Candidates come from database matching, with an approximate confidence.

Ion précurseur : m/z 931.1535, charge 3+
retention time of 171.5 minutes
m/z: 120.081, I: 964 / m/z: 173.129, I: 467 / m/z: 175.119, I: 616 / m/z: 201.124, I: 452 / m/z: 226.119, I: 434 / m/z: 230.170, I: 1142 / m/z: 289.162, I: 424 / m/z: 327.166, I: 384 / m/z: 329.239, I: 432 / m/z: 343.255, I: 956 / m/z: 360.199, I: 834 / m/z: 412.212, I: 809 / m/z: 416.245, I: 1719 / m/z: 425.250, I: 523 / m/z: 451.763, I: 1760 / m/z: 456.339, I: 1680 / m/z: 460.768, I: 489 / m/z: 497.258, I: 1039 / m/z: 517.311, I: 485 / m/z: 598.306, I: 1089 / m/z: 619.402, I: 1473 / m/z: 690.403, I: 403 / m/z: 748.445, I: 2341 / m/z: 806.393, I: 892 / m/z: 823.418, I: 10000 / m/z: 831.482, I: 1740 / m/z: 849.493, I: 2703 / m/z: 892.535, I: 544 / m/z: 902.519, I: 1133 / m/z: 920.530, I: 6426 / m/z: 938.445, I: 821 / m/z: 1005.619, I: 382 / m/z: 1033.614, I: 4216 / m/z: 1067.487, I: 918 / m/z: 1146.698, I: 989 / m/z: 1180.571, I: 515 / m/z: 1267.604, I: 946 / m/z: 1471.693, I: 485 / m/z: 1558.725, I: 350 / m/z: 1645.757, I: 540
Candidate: [TMT6plex]-LLYETALLSSGFSLEDPQTHANR
Assignment confidence: near certain, 99%
PTMs: a TMT 6/10/11-plex tag on the N-terminus; Molecular formula: C121[13C]4H196N31[15N]O40; Monoisotopic mass: 2790.4391 Da; Bonds covered: 20 of 22; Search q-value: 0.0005; Protein: Heat shock protein HSP 90-alpha (HSP90AA1, P07900); Neutral mass: 2790.439 Da; Termini: one end was not made by the enzyme; Order not shown by the fragments: G11-F12, P17-Q18
What each peak is:
m/z: 120.081, I: 964, ion: F immonium / m/z: 173.129, I: 467, ion: int(LS-CO) / m/z: 175.119, I: 616, ion: y1 / m/z: 201.124, I: 452, ion: int(LS) / m/z: 226.119, I: 434, ion: int(PQ) / m/z: 230.170, I: 1142, ion: whole tag / m/z: 289.162, I: 424, ion: y2 / m/z: 327.166, I: 384, ion: int(PQT) / m/z: 329.239, I: 432, ion: unknown / m/z: 343.255, I: 956, ion: b1 / m/z: 360.199, I: 834, ion: y3 / m/z: 412.212, I: 809, ion: y7(2+) / m/z: 416.245, I: 1719, ion: unknown / m/z: 425.250, I: 523, ion: unknown / m/z: 451.763, I: 1760, ion: unknown / m/z: 456.339, I: 1680, ion: b2 / m/z: 460.768, I: 489, ion: unknown / m/z: 497.258, I: 1039, ion: y4 / m/z: 517.311, I: 485, ion: unknown / m/z: 598.306, I: 1089, ion: y5 / m/z: 619.402, I: 1473, ion: b3 / m/z: 690.403, I: 403, ion: unknown / m/z: 748.445, I: 2341, ion: b4 / m/z: 806.393, I: 892, ion: y7-NH3 / m/z: 823.418, I: 10000, ion: y7 / m/z: 831.482, I: 1740, ion: b5-H2O / m/z: 849.493, I: 2703, ion: b5 / m/z: 892.535, I: 544, ion: a6 / m/z: 902.519, I: 1133, ion: b6-H2O / m/z: 920.530, I: 6426, ion: b6 / m/z: 938.445, I: 821, ion: y8 / m/z: 1005.619, I: 382, ion: a7 / m/z: 1033.614, I: 4216, ion: b7 / m/z: 1067.487, I: 918, ion: y9 / m/z: 1146.698, I: 989, ion: b8 / m/z: 1180.571, I: 515, ion: y10 / m/z: 1267.604, I: 946, ion: y11 / m/z: 1471.693, I: 485, ion: y13 / m/z: 1558.725, I: 350, ion: y14 / m/z: 1645.757, I: 540, ion: y15

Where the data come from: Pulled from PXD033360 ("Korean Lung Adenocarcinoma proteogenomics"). Taxon: Homo sapiens. Experimental condition: material: lung tissue; clinical group: never-smoker lung adenocarcinoma without EGFR or ALK alteration; extract: tryptic peptides, high-pH reversed-phase fraction, global proteome; fraction: 13. Protein cleavage by trypsin. MS/MS on Q Exactive, fragmentation by HCD.